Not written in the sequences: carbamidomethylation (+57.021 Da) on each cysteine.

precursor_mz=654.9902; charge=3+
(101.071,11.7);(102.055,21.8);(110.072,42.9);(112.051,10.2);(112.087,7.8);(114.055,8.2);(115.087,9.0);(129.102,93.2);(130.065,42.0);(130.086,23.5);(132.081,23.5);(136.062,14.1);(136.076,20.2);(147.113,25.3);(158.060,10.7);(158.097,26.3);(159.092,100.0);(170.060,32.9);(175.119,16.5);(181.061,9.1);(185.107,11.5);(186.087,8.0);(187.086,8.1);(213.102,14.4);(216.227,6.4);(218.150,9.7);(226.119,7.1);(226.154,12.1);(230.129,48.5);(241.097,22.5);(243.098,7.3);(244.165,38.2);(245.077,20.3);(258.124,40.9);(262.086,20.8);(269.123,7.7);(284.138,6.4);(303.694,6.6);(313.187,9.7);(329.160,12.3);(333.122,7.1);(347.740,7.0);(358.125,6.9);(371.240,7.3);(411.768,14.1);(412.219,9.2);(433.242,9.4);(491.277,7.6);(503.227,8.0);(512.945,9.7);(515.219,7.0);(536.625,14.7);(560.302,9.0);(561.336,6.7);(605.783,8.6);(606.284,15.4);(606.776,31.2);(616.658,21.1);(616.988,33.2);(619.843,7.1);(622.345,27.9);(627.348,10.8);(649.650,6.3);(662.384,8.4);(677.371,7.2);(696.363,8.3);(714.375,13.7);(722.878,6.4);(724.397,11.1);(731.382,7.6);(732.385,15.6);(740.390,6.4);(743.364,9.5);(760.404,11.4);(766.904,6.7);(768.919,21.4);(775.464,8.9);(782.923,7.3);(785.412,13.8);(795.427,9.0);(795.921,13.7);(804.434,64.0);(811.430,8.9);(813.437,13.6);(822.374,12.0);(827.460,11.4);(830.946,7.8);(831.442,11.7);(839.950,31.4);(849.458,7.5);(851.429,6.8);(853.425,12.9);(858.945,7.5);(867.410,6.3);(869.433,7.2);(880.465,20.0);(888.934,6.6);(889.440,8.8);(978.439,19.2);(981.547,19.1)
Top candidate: WAAGQNKQHS[+79.9663]ITKNTAK
Est. probability: 0.98
Other contenders: none close
PTMs: phosphorylation on S10 | Chemical formula: C81H132N27O28P | Precursor error: +0.8 ppm | Intensity explained: 38% | Backbone bonds with an ion: 9 of 16 | Stretches of unproven order: G4-S10, N14-T15
Fragment ions: 101.071 [Imm-Q], 110.072 [Imm-H], 129.102 [y1-18], 130.086 [y1-17], 147.113 [y1], 159.092 [Imm-W], 218.150 [y2], 230.129 [a2], 258.124 [b2], 329.160 [b3], 433.242 [y4], 491.277 [y9-98^2+], 561.336 [y5], 662.384 [y6], 768.919 [y14-98^2+], 775.464 [y7], 804.434 [y15-98^2+], 839.950 [y16-98^2+], 853.425 [y15^2+], 867.410 [b8-17], 888.934 [y16^2+], 889.440 [y16^2+ iso1], 981.547 [y9-98]

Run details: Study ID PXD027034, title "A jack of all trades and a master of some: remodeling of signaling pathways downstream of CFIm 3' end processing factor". Species sampled: Homo sapiens. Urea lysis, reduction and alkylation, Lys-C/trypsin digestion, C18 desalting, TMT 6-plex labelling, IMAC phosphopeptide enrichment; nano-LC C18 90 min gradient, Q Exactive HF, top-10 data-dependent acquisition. Conditions of this sample: material: cultured cells (cell line). Acquisition was done on Q Exactive HF.